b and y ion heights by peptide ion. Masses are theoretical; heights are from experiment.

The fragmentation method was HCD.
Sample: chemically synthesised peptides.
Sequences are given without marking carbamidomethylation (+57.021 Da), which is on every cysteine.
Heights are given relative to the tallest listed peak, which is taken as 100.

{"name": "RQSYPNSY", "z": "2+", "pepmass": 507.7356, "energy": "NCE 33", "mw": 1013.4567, "peak_mz": [182.081,268.135,269.113,285.167,372.199,480.209,535.262,632.315,746.358,833.390], "i": [50.0,4.0,21.0,4.0,17.0,7.0,100.0,3.0,46.0,16.0], "ann": ["y_1","b_4²⁺","y_2","b_2","b_3","y_4","b_4","b_5","b_6","b_7"]}

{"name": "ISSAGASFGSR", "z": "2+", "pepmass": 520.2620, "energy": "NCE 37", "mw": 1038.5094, "peak_mz": [175.119,201.123,262.151,277.140,288.155,319.172,466.241,553.273,624.310,681.331,752.369,839.401,926.433], "i": [16.0,32.0,3.0,1.0,3.0,15.0,20.0,45.0,29.0,100.0,39.0,79.0,74.0], "ann": ["y_1","b_2","y_2","y_5²⁺","b_3","y_3","y_4","y_5","y_6","y_7","y_8","y_9","y_10"]}

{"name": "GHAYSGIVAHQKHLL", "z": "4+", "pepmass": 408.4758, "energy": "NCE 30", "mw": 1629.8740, "peak_mz": [132.102,195.088,245.186,258.614,266.125,287.124,315.859,382.245,388.232,423.751,429.188,473.285,510.340,516.220,529.827,558.338,573.242,601.854,638.398,683.385,686.326,775.457,846.494,945.563], "i": [8.0,38.0,17.0,1.0,55.0,2.0,3.0,17.0,53.0,59.0,16.0,100.0,6.0,5.0,12.0,17.0,67.0,2.0,12.0,13.0,7.0,9.0,7.0,1.0], "ann": ["y_1","b_2","y_2","b_5²⁺","b_3","b_6²⁺","y_8³⁺","y_3","y_6²⁺","y_7²⁺","b_4","y_8²⁺","y_4","b_5","y_9²⁺","y_10²⁺","b_6","y_11²⁺","y_5","y_12²⁺","b_7","y_6","y_7","y_8"]}

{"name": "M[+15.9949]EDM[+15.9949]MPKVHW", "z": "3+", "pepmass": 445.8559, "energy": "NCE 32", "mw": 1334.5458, "peak_mz": [205.097,277.085,333.690,342.156,392.112,399.210,441.224,472.728,497.706,530.241,539.148,569.319,594.762,666.372,797.413,944.448,994.404], "i": [84.4,6.7,33.3,55.6,20.0,13.3,26.7,20.0,17.8,26.7,6.7,17.8,8.9,100.0,11.1,4.4,11.1], "ann": ["y_1","b_2","y_5²⁺","y_2","b_3","y_6²⁺","y_3","y_7²⁺","b_8²⁺","y_8²⁺","b_4","y_4","y_9²⁺","y_5","y_6","y_7","b_8"]}

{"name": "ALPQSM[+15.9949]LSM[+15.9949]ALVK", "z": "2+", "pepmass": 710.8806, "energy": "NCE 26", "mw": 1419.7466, "peak_mz": [147.113,185.128,618.820,664.370,675.362,777.454,1011.521,1236.633], "i": [2.0,1.0,100.0,2.0,1.0,1.0,6.0,4.0], "ann": ["y_1","b_2","y_11²⁺","y_6","y_12²⁺","y_7","y_9","y_11"]}

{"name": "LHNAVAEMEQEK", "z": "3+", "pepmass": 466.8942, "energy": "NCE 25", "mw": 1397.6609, "peak_mz": [147.113,251.150,268.153,276.155,332.652,365.193,404.214,432.692,436.230,533.257,535.299,606.336,664.297,735.378,793.340,864.377], "i": [12.0,14.0,13.0,11.0,20.0,11.0,15.0,5.0,82.0,53.0,64.0,47.0,100.0,38.0,51.0,57.0], "ann": ["y_1","b_2","b_5²⁺","y_2","y_5²⁺","b_3","y_3","y_7²⁺","b_4","y_4","b_5","b_6","y_5","b_7","y_6","y_7"]}

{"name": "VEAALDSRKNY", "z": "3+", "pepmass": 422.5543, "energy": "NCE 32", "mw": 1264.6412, "peak_mz": [182.081,229.118,296.124,300.155,334.180,371.193,391.693,424.219,448.235,483.754,519.272,580.320,583.794,667.352,782.379,895.463,966.500,1037.537], "i": [8.0,39.0,5.0,10.0,24.0,3.0,8.0,4.0,41.0,35.0,41.0,5.0,17.0,60.0,100.0,54.0,29.0,3.0], "ann": ["y_1","b_2","y_2","b_3","y_5²⁺","b_4","y_6²⁺","y_3","y_7²⁺","y_8²⁺","y_9²⁺","y_4","y_10²⁺","y_5","y_6","y_7","y_8","y_9"]}

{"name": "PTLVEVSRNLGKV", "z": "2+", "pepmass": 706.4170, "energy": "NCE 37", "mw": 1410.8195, "peak_mz": [118.086,199.108,246.181,303.203,312.192,411.260,498.777,540.303,550.825,607.367,639.371,647.878,657.891,686.431,773.463,872.531,882.504,996.547,1001.574,1100.642,1109.631,1166.653,1213.726,1314.774], "i": [3.0,60.0,10.0,8.0,44.0,12.0,5.0,10.0,4.0,7.0,3.0,2.0,4.0,7.0,31.0,36.0,3.0,7.0,100.0,61.0,4.0,9.0,38.0,21.0], "ann": ["y_1","b_2","y_2","y_3","b_3","b_4","b_9²⁺","b_5","y_10²⁺","y_11²⁺","b_6","b_12²⁺","y_12²⁺","y_6","y_7","y_8","b_8","b_9","y_9","y_10","b_10","b_11","y_11","y_12"]}